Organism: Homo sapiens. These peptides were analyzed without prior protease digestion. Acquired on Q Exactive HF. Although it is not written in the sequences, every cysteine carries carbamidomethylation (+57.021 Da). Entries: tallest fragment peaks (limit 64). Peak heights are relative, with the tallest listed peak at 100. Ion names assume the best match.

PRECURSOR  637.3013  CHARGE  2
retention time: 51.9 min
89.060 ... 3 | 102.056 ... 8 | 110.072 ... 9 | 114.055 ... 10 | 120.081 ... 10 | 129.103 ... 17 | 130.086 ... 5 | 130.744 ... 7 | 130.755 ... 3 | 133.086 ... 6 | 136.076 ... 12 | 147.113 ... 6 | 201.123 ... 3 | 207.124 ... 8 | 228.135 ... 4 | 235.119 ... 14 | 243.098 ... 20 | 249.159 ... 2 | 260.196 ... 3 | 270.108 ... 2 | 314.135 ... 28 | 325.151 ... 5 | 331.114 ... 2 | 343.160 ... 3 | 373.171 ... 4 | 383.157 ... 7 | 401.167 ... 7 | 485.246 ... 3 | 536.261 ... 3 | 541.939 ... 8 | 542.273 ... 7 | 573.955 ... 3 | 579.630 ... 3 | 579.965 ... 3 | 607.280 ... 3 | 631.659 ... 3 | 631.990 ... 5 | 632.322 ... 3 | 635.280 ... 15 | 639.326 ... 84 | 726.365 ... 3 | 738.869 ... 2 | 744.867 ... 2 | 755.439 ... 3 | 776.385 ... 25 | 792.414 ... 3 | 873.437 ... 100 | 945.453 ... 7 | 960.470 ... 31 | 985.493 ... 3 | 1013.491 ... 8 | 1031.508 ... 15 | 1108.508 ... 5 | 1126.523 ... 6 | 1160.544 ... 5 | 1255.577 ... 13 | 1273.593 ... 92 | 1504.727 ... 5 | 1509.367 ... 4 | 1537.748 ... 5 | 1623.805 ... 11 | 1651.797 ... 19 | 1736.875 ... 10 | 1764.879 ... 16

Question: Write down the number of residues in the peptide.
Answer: It has 11 residues.

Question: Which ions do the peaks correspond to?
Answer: 102.06 (imm. E), 110.07 (imm. H), 114.06 (b1), 120.08 (imm. F), 136.08 (imm. Y), 207.12 (int(PH-28)), 235.12 (int(PH)), 243.10 (b2), 314.14 (b3), 373.17 (a4), 383.16 (b4-18), 401.17 (b4), 485.25 (y3), 542.27 (y4), 607.28 (a6), 635.28 (b6), 639.33 (y5), 776.39 (y6), 873.44 (y7), 945.45 (b9), 960.47 (y8), 1013.49 (y9-18), 1031.51 (y9), 1108.51 (b10), 1160.54 (y10), 1273.59 (parent)

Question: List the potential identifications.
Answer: [Acetyl]-AEASPHPGRYF [0.99]

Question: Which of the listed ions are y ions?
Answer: y3, y4, y5, y6, y7, y8, y9 and y10.

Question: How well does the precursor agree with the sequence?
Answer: Expected m/z 637.3016; deviation -0.5 ppm.